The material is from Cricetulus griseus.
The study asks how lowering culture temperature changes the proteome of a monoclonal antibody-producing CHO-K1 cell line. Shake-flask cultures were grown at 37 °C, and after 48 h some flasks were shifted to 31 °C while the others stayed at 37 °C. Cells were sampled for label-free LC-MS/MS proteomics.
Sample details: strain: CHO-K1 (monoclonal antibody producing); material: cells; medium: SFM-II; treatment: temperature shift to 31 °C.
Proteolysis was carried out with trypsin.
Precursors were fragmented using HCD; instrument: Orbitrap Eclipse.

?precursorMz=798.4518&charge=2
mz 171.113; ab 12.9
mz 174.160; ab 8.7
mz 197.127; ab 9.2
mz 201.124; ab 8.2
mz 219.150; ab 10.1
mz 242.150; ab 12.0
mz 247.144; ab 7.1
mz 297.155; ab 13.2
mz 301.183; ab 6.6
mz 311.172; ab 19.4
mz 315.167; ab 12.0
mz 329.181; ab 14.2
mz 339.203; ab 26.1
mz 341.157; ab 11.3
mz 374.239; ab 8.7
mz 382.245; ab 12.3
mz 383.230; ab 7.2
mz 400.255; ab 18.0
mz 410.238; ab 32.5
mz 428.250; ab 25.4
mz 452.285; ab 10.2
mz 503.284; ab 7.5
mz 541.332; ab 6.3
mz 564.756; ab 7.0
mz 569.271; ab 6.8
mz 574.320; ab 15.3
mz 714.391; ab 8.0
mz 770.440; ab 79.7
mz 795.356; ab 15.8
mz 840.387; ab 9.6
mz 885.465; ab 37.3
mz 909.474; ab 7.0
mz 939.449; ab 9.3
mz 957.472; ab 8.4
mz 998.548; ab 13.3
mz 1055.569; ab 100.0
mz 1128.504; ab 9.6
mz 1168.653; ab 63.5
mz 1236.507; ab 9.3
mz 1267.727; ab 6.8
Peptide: LGASVIGIDPVAENIK, firm
PTMs: none | Formula: C71H122N18O23 | Protein: Ubiquinone biosynthesis O-methyltransferase, mitochondrial (Coq3, A0A9J7FKH8) | Protein positions: 169-184 | Organism: Cricetulus griseus
Annotated peaks: 374.239: y3, 503.284: y4, 574.320: y5, 770.440: y7, 885.465: y8, 998.548: y9, 1055.569: y10, 1168.653: y11, 1267.727: y12, 171.113: b2, 242.150: b3, 329.181: b4, 428.250: b5, 541.332: b6, 311.172: b4-H2O, 410.238: b5-H2O, 400.255: a5, 197.127: int PV, 315.167: int GASV